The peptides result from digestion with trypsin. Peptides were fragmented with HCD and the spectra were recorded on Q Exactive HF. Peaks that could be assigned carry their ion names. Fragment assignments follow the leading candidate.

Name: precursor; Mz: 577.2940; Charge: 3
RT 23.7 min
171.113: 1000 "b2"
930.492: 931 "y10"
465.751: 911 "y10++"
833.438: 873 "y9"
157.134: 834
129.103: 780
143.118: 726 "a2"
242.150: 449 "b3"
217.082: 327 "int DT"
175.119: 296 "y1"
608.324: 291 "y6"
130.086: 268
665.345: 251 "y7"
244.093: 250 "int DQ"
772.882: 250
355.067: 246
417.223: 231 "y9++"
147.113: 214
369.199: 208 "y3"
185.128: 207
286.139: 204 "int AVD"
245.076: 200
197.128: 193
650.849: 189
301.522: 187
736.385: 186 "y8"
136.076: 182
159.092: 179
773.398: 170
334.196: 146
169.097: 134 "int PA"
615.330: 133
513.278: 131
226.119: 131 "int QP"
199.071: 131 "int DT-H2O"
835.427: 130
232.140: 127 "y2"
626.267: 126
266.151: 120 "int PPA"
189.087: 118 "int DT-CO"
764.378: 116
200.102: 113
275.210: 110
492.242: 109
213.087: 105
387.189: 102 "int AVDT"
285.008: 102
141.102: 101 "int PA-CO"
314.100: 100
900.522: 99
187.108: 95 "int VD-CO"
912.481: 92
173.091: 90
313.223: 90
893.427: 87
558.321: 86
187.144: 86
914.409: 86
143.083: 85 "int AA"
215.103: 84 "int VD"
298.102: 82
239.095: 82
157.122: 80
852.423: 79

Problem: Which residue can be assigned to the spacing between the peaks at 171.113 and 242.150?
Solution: The step is 71.037; alanine (A) has residue mass 71.037 and matches it.

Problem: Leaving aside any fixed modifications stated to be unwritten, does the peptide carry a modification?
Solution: No, there is none to report.

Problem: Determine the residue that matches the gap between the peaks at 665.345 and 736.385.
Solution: The two peaks differ by 71.040; this matches alanine (A), residue mass 71.037.

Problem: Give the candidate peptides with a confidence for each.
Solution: VAAVDTDQPPAGPAAHGR (high, 99%)

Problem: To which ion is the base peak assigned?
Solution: Ion: b2. m/z: 171.113. Corresponds to the first 2 residues (VA), charge 1+.

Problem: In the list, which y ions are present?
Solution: y1, y2, y3, y6, y7, y8, y9 and y10.

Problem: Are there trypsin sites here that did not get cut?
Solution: Count: 0.